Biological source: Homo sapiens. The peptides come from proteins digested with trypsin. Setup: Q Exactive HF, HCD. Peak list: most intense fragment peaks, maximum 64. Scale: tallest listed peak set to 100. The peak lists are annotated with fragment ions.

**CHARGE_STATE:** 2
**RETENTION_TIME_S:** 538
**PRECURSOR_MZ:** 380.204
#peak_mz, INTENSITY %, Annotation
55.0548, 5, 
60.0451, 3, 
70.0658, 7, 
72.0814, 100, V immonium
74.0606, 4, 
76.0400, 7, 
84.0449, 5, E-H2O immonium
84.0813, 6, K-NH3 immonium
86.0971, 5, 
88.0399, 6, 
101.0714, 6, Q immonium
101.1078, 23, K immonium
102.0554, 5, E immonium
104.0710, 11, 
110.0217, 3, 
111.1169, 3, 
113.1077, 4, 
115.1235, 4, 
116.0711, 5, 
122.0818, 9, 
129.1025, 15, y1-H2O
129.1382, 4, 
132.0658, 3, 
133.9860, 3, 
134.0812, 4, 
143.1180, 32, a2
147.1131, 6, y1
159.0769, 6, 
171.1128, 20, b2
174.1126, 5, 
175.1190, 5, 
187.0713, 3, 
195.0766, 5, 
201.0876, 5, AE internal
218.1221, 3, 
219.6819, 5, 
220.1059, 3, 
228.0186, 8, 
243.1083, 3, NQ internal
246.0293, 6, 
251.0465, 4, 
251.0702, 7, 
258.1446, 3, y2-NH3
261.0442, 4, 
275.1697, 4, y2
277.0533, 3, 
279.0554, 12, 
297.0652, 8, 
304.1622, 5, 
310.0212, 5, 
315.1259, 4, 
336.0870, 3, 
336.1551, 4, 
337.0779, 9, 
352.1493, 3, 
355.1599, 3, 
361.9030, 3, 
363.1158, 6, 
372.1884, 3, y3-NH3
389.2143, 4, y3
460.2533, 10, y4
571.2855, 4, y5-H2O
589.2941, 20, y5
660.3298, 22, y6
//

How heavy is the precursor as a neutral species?
The m/z less the proton mass (1.00728), all multiplied by 2, is 758.393 Da.

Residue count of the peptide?
Number of residues: 7.

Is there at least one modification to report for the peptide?
No, none.

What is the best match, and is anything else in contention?
VAEANQK (0.99)

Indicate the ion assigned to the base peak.
mz=72.0814; ion=V immonium; description=the immonium ion of valine

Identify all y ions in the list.
y1, y2, y3, y4, y5 and y6.

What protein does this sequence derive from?
U4/U6 small nuclear ribonucleoprotein Prp31 (PRPF31, Q8WWY3), residues 472 to 478.

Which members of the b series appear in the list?
b2.